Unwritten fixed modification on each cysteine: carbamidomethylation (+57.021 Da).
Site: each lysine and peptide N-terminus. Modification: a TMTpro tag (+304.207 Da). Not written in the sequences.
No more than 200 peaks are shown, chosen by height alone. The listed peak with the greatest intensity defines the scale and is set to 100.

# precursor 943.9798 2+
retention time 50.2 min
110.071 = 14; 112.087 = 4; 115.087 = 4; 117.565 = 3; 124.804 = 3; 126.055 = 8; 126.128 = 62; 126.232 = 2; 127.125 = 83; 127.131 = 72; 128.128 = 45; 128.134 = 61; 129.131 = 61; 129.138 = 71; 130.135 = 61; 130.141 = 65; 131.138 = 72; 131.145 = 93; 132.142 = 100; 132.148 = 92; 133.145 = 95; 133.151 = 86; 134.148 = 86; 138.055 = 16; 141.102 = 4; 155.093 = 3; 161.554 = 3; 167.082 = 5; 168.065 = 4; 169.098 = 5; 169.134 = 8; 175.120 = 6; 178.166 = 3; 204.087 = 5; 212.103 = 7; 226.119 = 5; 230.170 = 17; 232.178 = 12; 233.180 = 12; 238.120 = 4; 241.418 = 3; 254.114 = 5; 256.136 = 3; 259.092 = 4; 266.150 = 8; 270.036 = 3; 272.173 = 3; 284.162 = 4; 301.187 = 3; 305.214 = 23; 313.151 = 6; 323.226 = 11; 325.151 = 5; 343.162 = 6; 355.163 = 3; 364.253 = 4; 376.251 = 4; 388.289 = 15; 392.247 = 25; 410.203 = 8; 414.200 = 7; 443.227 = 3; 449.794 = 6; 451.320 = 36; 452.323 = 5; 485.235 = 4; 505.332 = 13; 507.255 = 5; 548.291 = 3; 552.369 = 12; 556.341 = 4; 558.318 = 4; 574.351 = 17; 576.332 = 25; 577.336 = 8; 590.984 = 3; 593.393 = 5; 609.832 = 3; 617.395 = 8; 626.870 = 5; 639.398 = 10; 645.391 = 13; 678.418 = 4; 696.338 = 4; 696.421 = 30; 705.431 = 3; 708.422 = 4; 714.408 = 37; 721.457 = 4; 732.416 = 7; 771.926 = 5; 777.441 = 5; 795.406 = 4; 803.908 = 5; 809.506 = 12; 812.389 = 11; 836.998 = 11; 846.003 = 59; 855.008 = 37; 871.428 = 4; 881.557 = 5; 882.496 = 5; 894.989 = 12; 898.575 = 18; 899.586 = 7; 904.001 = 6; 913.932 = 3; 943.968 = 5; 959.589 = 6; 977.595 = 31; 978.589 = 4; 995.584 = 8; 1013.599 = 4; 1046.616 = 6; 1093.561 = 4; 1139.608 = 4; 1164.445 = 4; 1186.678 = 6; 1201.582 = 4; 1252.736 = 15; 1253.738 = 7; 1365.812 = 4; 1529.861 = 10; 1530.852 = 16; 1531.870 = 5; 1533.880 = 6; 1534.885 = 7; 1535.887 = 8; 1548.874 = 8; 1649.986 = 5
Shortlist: {"SLS[Phospho]AS[Phospho]PALGSTK": "firm"}
Formula: C63[13C]14H135N15[15N]4O30P2
Explained intensity: 67%
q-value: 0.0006
Protein match: NAD kinase (NADK, O95544)
Neutral mass: 1885.945 Da
Residues the ladder does not order: S3-S5, P6-A7
Ion assignments:
126.128 reporter
127.125 reporter
127.131 reporter
128.128 reporter
128.134 reporter
129.131 reporter
129.138 reporter
130.135 reporter
130.141 reporter
131.138 reporter
131.145 reporter
132.142 reporter
132.148 reporter
133.145 reporter
133.151 reporter
134.148 reporter
305.214 cleaved tag
364.253 a1
392.247 b1
451.320 y1
452.323 y1 13C
505.332 b2
552.369 y2
574.351 b3-H3PO4
639.398 y3
645.391 b4-H3PO4
696.421 y4
809.506 y5
812.389 b5-H3PO4
894.989 p-H3PO4^2+
959.589 y7-H2O
977.595 y7
1046.616 y8-H3PO4
1093.561 b8-H3PO4

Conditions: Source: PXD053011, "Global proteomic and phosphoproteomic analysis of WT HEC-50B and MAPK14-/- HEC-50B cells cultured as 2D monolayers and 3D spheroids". Biological source: Homo sapiens. Cleaved with trypsin. The mass spectrometer used was Orbitrap Exploris 480, with HCD as the fragmentation method.